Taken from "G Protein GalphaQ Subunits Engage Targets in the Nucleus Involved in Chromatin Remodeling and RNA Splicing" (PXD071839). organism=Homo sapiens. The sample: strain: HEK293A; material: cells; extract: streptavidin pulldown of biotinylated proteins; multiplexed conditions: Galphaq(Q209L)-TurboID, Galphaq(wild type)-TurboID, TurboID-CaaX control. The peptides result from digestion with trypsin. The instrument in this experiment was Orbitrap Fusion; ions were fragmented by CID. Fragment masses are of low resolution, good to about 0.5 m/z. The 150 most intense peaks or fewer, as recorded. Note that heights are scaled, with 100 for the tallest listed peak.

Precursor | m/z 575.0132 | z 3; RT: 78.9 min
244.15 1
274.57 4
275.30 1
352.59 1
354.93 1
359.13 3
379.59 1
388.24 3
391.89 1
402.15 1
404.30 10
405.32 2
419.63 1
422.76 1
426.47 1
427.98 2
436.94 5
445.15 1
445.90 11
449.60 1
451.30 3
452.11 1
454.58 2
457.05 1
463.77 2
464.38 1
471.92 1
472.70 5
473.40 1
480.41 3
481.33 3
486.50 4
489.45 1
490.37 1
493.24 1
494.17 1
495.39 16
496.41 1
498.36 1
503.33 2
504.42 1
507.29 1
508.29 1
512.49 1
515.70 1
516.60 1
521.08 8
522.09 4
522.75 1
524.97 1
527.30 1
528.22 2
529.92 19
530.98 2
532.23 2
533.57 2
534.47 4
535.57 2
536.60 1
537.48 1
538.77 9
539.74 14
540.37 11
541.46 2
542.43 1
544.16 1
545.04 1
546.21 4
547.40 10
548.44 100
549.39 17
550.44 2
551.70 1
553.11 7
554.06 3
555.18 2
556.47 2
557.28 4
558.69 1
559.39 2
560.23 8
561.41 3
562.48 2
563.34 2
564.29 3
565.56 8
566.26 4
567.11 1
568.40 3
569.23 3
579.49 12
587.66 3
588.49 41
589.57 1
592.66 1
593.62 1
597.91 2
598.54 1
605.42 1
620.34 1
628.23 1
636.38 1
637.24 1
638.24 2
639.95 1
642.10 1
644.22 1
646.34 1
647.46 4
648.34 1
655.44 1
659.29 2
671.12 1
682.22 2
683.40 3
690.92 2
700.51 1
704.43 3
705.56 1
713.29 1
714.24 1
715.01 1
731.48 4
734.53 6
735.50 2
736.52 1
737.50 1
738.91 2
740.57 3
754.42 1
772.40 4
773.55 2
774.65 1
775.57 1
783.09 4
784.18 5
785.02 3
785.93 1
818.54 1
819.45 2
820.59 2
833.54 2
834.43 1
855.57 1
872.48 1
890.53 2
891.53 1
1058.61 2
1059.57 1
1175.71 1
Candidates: {"VK[TMTpro]GDADVSVPK[TMTpro]": "99%"}
PTMs: a TMTpro tag on K2 and a TMTpro tag on K11
Monoisotopic mass: 1722.0173 Da
Error: +0.3 ppm
Share of listed intensity explained: 45%
Bonds covered: 7 of 10
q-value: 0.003
From protein: Neuroblast differentiation-associated protein AHNAK (AHNAK, Q09666)
Taxon: Homo sapiens
Neutral mass: 1722.018 Da
Order not shown by the fragments: V1-D4
Labelled peaks: 388.24 is b5(2+), 445.90 is b6(2+), 451.30 is y1, 452.11 is y1+i, 495.39 is b7(2+), 529.92 is b8-H2O(2+), 538.77 is b8(2+), 548.44 is y2, 549.39 is y2+i, 579.49 is b9-H2O(2+), 588.49 is b9(2+), 647.46 is y3, 648.34 is y3+i, 704.43 is b4, 705.56 is b4+i, 734.53 is y4, 735.50 is y4+i